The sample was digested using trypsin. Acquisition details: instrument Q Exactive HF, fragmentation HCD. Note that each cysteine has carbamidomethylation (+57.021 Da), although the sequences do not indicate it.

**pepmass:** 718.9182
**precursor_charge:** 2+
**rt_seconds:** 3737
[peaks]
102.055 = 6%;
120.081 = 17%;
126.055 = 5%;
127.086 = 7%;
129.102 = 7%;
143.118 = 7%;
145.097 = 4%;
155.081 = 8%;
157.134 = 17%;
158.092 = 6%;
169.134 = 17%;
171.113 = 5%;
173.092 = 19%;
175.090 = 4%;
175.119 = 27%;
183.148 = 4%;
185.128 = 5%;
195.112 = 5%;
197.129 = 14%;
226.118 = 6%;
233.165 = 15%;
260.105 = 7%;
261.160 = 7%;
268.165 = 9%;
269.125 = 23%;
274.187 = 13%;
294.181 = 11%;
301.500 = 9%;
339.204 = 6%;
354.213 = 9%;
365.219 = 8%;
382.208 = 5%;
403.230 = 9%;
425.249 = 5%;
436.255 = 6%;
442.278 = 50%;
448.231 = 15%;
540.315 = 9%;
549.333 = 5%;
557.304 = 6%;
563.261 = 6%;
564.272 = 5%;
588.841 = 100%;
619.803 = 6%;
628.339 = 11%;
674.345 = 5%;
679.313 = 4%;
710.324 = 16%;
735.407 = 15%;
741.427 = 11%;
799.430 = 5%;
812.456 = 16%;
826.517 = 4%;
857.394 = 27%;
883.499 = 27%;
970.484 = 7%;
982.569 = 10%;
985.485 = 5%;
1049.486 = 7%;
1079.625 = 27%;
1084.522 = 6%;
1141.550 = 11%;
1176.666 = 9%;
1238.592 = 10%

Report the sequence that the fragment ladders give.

Converting the precursor at m/z 718.9182 (2+) to neutral mass gives 1435.822 Da.

In the y series, reading runs from the C-terminus and begins at water plus a proton (19.018):
y1 175.119: +156.101 = R
y? 442.278: +267.159 = an open gap
y? 557.304: +115.026 = D
y? 628.339: +71.035 = A
y? 741.427: +113.088 = L/I
y? 812.456: +71.029 = A
y? 883.499: +71.043 = A
y? 982.569: +99.070 = V
y? 1079.625: +97.056 = P
y? 1176.666: +97.041 = P
Subtract the last y ion from the whole peptide (MH+): 260.16 = perhaps F + L/I (order unknown)

Sequence with mass gaps: [260.16 Da]PPVAALAD[267.159 Da]R. Mass does not tell L from I, so L stands for either.

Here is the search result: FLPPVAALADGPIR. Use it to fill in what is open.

FL weighs 260.152, for the gap of 260.16.
GPI weighs 267.158, for the gap of 267.159.
The whole peptide comes to 1435.819 Da, against 1435.822 measured.

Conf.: near certain, 99%
Peak annotations:
120.08 immonium F
127.09 internal GP-CO
143.12 internal VA-CO
155.08 internal GP
157.13 internal AL-CO
158.09 y1-NH3
169.13 internal PV-CO
171.11 internal VA
175.12 y1
185.13 internal AL
195.11 internal PP
197.13 internal PV
233.17 a2
261.16 b2
268.17 internal PVA
294.18 internal PPV
339.20 internal PVAA
365.22 internal PPVA
425.25 y4-NH3
436.26 internal PPVAA
442.28 y4
540.32 y11^2
557.30 y5
588.84 y12^2
628.34 y6
741.43 y7
812.46 y8
883.50 y9
982.57 y10
1079.63 y11
1176.67 y12
Likely also present: AEPGNLFFDWSR, charge 2, m/z 719.84; its peaks: y3 448.23, y4 563.26, y5 710.32, y6 857.39, y7 970.48, y8 1084.52, y9 1141.55, y10 1238.59